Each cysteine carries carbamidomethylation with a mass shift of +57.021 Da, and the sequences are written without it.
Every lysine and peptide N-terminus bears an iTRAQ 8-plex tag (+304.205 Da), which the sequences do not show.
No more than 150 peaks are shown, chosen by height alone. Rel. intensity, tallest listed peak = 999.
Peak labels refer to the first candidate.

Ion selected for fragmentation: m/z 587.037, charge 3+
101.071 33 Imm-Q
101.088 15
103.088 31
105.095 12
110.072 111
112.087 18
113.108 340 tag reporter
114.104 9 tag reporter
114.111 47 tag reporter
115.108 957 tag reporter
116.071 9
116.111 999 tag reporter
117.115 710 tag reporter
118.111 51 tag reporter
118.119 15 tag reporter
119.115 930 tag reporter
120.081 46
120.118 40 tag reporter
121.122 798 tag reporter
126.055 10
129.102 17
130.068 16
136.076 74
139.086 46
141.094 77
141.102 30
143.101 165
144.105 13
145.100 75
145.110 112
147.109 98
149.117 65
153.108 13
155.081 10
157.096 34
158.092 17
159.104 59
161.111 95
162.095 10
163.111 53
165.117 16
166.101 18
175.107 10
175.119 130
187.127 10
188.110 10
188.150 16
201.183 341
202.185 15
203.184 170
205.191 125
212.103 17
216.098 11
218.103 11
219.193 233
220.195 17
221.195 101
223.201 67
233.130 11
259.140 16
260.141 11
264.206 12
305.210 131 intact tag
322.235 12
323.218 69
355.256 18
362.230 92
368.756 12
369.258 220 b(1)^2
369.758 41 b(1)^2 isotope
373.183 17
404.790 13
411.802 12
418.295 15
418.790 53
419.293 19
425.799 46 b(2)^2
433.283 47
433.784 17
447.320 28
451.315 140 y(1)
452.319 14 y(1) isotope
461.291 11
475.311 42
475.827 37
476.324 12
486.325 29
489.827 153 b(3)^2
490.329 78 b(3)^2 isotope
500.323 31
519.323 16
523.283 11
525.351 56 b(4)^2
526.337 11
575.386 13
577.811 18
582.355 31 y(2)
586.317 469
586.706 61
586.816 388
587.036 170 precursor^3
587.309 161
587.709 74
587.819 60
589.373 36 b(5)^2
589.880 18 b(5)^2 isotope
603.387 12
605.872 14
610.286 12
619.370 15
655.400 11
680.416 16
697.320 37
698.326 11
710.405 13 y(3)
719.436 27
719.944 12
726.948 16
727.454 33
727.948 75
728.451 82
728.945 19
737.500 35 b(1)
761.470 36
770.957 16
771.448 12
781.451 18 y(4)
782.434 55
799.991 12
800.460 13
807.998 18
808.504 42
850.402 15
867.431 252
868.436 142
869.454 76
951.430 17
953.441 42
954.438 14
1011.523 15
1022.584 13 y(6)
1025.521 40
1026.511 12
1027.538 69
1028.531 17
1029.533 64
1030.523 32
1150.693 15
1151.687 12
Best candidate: KLQAQMK, fairly high
Matched intensity: 51% | Cleavages seen: 6 of 6 | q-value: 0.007 | Stretches of unproven order: none

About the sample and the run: Enzyme used for proteolysis: trypsin. Spectra were acquired on Q Exactive.